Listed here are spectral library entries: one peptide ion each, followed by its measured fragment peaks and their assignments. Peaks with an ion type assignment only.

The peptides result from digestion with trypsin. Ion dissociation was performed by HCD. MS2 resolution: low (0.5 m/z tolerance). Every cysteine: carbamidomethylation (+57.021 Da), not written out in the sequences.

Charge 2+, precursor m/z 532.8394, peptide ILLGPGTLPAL
132.1 -> I=38 <y(1)>
199.2 -> I=51 <a(2)>
203.1 -> I=19 <y(2)>
227.1 -> I=57 <b(2)>
300.2 -> I=100 <y(3)>
369.3 -> I=15 <a(4)>
413.3 -> I=13 <y(4)>
476.3 -> I=20 <b(5)-H2O>
494.3 -> I=11 <b(5)>
514.5 -> I=21 <y(5)>
652.5 -> I=13 <b(7)>
765.6 -> I=11 <b(8)>
Posterior probability: 99%

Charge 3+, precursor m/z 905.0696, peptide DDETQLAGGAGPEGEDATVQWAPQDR
159.1 -> I=14 <imm W>
175.1 -> I=34 <y(1)>
203.1 -> I=8 <a(2)>
210.1 -> I=56 <y(3)++>
231.1 -> I=15 <b(2)>
290.2 -> I=13 <y(2)>
360.2 -> I=16 <b(3)>
461.2 -> I=13 <b(4)>
498.3 -> I=12 <y(4)-NH3>
515.3 -> I=100 <y(4)>
516.3 -> I=23 <y(4) isotope>
571.3 -> I=13 <b(5)-H2O>
586.4 -> I=83 <y(5)>
587.3 -> I=18 <y(5) isotope>
589.3 -> I=8 <b(5)>
674.4 -> I=8 <a(6)>
702.4 -> I=10 <b(6)>
756.4 -> I=7 <b(7)-NH3>
772.5 -> I=59 <y(6)>
883.6 -> I=11 <y(7)-NH3>
900.6 -> I=32 <y(7)>
901.5 -> I=13 <y(7) isotope>
999.7 -> I=26 <y(8)>
1000.6 -> I=14 <y(8) isotope>
1100.7 -> I=15 <y(9)>
1101.6 -> I=10 <y(9) isotope>
1171.7 -> I=10 <y(10)>
1286.8 -> I=9 <y(11)>
Posterior probability: 99%

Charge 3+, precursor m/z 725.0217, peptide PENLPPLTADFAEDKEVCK
147.2 -> I=20 <y(1)>
199.1 -> I=45 <a(2)>
227.1 -> I=85 <b(2)>
307.2 -> I=36 <y(2)>
341.2 -> I=100 <b(3)>
406.2 -> I=19 <y(3)>
426.2 -> I=37 <a(4)>
454.3 -> I=51 <b(4)>
523.3 -> I=17 <a(5)>
535.3 -> I=19 <y(4)>
551.3 -> I=24 <b(5)>
663.4 -> I=15 <y(5)>
761.5 -> I=18 <b(7)>
851.5 -> I=17 <y(15)-H2O++>
860.4 -> I=34 <y(15)++>
960.5 -> I=14 <y(8)-H2O>
978.5 -> I=17 <y(8)>
1125.6 -> I=14 <y(9)>
Posterior probability: 99%